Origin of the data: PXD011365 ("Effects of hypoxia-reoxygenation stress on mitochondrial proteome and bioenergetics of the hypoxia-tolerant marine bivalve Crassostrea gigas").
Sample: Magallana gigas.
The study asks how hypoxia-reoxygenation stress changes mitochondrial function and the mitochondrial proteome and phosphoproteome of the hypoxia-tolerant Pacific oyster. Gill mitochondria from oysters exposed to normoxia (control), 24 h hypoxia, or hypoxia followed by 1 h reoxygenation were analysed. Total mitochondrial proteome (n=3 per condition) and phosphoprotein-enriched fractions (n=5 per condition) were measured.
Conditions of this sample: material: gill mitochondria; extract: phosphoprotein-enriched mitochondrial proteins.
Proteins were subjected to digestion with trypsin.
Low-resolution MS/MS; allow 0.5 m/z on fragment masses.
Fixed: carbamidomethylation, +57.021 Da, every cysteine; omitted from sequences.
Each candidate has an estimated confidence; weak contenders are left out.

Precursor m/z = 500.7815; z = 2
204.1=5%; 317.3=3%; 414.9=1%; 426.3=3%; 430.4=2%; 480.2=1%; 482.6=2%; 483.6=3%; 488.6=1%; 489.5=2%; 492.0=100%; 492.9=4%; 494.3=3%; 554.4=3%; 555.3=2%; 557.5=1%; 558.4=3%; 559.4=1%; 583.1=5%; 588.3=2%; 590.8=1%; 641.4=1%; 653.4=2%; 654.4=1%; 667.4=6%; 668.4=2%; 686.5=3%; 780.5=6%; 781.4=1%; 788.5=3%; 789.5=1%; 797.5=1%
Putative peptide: QWQQLIGK (99%)
Mods: none; Calculated monoisotopic mass: 999.5502 Da; Backbone bonds with an ion: 5 of 7; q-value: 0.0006; Neutral mass: 999.548 Da; Order taken from the database: Q1-W2, G7-K8
Annotation:
  204.1 y2
  317.3 y3
  426.3 b3-NH3
  430.4 y4
  492.0 p-H2O++
  554.4 b4-NH3
  558.4 y5
  559.4 y5 isotope
  667.4 b5-NH3
  668.4 b5-NH3 isotope
  686.5 y6
  780.5 b6-NH3
  781.4 b6-NH3 isotope
  797.5 b6